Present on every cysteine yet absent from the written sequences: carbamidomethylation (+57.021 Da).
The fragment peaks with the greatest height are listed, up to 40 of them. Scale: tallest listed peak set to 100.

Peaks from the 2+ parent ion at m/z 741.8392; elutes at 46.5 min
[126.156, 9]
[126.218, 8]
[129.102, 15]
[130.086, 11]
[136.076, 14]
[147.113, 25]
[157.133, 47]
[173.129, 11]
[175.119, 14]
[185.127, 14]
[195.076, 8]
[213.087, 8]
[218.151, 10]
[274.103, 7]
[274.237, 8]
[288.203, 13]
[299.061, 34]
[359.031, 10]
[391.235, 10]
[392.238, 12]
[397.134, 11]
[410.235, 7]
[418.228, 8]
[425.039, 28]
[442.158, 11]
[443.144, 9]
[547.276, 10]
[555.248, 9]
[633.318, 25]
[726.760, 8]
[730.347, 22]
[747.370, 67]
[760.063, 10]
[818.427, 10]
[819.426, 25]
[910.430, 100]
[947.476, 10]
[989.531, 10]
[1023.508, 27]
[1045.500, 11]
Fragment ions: 175.119 [y1] | 288.203 [y2] | 633.318 [y5] | 747.370 [y6] | 910.430 [y7] | 1023.508 [y8] | 730.347 [y6-NH3] | 213.087 [b2-H2O] | 442.158 [b4-H2O] | 443.144 [b4-NH3] | 555.248 [b5-H2O] | 136.076 [imm(Y)]
Interpretation: ETDNLYNSEELR [near certain]
Modifications: none; Formula: C61H95N17O26; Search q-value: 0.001; Source protein: MTOR-associated protein MEAK7 (Dmel\CG5149, Q9VM22)

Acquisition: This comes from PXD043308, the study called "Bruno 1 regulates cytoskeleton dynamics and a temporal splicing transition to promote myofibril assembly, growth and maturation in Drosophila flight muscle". Sample organism: Drosophila melanogaster. Protein digestion was performed with trypsin. The fragmentation method was HCD, and the measurements were made on Q Exactive HF.